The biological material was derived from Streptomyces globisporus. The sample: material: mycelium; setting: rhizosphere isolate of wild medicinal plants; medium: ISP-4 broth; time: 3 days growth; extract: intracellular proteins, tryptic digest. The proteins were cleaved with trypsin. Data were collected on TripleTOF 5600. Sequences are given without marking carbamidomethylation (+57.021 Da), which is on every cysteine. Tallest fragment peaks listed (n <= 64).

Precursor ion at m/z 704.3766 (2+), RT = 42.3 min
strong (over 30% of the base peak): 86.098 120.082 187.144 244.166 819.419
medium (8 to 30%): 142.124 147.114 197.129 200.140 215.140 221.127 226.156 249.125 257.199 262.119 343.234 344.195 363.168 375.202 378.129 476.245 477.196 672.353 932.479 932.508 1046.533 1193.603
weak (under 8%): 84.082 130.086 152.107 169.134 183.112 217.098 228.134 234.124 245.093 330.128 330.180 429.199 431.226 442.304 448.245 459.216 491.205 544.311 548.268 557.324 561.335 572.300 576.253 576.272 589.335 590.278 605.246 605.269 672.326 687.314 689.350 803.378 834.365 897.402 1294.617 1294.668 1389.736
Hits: {"ITFNLFDDVVPK": "99%"}
PTMs: none | Theoretical neutral mass: 1406.7446 Da | Mass error: -4.2 ppm | Matched intensity: 83% | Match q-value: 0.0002 | Neutral mass: 1406.739 Da
Peak annotations:
imm(K-NH3) 84.082
imm(L/I) 86.098
imm(F) 120.082
y1-NH3 130.086
y1 147.114
a2 187.144
b2-H2O 197.129
internal NL-CO 200.140
b2 215.140
internal TF-CO 221.127
y2-H2O 226.156
internal NL 228.134
internal FN-CO 234.124
y2 244.166
internal TF 249.125
internal FN 262.119
internal DDV 330.128
y3 343.234
b3-H2O 344.195
internal TFN 363.168
internal FNL 375.202
internal FDD 378.129
internal DDVV 429.199
y4 442.304
b4-NH3 459.216
b4 476.245
internal FDDV 477.196
y5 557.324
a5 561.335
b5-NH3 572.300
b5 589.335
y6 672.353
y7 819.419
y8 932.508
y9 1046.533
y10 1193.603
y11 1294.668